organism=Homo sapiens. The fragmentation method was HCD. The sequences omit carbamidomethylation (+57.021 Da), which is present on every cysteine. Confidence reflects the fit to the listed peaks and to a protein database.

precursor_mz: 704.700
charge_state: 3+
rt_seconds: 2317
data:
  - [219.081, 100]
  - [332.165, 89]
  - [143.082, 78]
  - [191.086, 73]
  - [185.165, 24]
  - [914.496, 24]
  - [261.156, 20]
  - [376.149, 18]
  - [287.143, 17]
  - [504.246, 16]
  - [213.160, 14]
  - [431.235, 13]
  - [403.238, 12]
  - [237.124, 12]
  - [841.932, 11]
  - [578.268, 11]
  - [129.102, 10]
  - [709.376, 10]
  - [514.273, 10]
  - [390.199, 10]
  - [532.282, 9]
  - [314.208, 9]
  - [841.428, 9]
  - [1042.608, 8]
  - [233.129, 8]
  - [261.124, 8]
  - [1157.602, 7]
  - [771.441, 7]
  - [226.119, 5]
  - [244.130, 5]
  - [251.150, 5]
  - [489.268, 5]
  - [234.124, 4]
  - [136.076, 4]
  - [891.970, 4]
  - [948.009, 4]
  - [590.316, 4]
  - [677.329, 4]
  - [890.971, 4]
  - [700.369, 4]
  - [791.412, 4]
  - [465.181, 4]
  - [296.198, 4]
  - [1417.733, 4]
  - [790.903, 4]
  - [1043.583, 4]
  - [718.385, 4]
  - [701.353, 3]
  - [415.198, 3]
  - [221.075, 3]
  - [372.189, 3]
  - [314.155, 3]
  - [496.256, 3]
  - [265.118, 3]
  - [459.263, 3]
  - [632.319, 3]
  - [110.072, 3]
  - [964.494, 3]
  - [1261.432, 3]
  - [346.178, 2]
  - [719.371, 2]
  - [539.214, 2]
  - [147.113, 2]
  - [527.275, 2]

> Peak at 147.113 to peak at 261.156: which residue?
The peaks are 114.043 apart, matching asparagine (N) with residue mass 114.043.

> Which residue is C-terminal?
Lysine [K].

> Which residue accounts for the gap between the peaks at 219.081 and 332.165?
Peak-to-peak difference 113.084; matches leucine or isoleucine (L/I), residue mass 113.084.

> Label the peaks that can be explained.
{"b2": 219.081, "b3": 332.165, "a2": 191.086, "int LV-CO": 185.165, "y8": 914.496, "y2": 261.156, "int PYD": 376.149, "int PYDK": 504.246, "int LV": 213.160, "b4": 431.235, "a4": 403.238, "int TY-CO": 237.124, "y14++ M+1": 841.932, "y1-H2O": 129.102, "y12++": 709.376, "b5-H2O": 514.273, "y3": 390.199, "b5": 532.282, "int LVT": 314.208, "y14++": 841.428, "int YP-CO": 233.129, "int YP": 261.124, "y2-NH3": 244.130, "y4": 489.268, "imm. Y": 136.076, "y5": 590.316, "b6-H2O": 677.329, "y15++": 890.971, "y6-H2O": 700.369, "int LVT-H2O": 296.198, "y12": 1417.733, "y13++": 790.903, "y6-NH3": 701.353, "y3-H2O": 372.189, "b3-H2O": 314.155, "int TY": 265.118, "int YPYD": 539.214, "y1": 147.113}

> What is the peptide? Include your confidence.
SMLVTYPYDKPVQTVENK, 0.90

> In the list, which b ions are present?
b2, b3, b4 and b5.

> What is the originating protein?
Carboxypeptidase D (CPD, O75976), residues 1099 to 1116.

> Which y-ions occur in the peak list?
y1, y2, y3, y4, y5, y8, y12, y13, y14 and y15.

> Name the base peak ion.
m/z 219.081 = b2; the first 2 residues (SM), charge 1+.